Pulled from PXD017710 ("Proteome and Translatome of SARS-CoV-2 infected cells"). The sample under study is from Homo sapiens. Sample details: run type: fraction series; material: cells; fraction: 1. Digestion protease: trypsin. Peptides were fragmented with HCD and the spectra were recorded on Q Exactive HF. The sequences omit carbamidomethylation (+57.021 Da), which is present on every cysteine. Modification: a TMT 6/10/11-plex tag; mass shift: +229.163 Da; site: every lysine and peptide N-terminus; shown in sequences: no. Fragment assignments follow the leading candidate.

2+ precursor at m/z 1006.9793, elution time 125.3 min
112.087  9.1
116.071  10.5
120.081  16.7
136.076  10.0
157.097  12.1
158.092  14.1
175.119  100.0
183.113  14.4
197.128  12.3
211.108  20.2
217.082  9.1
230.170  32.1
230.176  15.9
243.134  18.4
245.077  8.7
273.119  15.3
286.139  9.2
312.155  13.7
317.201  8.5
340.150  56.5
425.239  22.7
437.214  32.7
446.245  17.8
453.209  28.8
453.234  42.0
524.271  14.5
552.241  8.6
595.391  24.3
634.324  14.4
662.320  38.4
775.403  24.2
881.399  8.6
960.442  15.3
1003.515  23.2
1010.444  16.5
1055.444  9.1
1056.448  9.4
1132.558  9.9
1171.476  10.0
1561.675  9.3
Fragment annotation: 175.12: y1+ +R, 437.21: y3+ +FD, 552.24: y4+ +D, 881.40: y7+ +LSE, 1010.44: y8+ +E, 317.20: b1+ +S, 446.25: b2+ +E, 662.32: b4+ +SE, 775.40: b5+ +L, 1003.52: b7+ +ID, 1132.56: b8+ +E, 158.09: y1-NH3+, 273.12: y2-NH3+, 634.32: a4+, 217.08: internal-ES, 243.13: internal-EL, 245.08: internal-DE, 112.09: Imm-R-NH3, 120.08: Imm-F, 230.17: tag ion
Possible peptides: {"SESELIDELSEDFDR": "very high"}
PTMs: only the fixed ones
Molecular formula: C82[13C]4H134N19[15N]O35
Calculated monoisotopic mass: 2011.9425 Da
Matched intensity: 54%
Bond coverage: 9 of 14
Taxon: Homo sapiens
Neutral mass: 2011.944 Da
Residues the ladder does not order: S3-E4, I6-D7, L9-E11, F13-D14